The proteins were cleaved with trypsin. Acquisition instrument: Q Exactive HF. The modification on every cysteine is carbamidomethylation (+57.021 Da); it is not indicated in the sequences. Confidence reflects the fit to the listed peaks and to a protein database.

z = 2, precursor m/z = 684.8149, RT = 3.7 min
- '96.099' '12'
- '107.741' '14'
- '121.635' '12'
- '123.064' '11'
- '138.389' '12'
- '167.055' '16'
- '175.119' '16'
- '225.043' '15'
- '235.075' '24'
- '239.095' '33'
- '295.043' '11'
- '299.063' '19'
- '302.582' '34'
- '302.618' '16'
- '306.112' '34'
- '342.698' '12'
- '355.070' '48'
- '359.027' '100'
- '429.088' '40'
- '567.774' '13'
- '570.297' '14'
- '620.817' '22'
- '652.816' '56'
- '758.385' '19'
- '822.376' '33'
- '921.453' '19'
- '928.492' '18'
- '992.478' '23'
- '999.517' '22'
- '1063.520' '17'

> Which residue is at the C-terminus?
Arginine, symbol R.

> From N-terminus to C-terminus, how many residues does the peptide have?
Peptide length = 13 residues.

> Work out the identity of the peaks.
* 175.12 = y(1)
* 822.38 = y(7)
* 921.45 = y(8)
* 992.48 = y(9)
* 1063.52 = y(10)
* 235.08 = b(2)
* 306.11 = b(3)
* 999.52 = y(10)-CH4SO
* 652.82 = precursor-CH4SO++

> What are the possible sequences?
M(ox)SAAAVGDKM(ox)AER (very high)

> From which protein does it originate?
2,3-bisphosphoglycerate-independent phosphoglycerate mutase (ASPBRDRAFT_125061, A0A1L9UK64), residues 379 to 391.

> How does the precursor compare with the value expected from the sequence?
The error is -1.5 ppm relative to the theoretical m/z of 684.8159.

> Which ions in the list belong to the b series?
b2 and b3.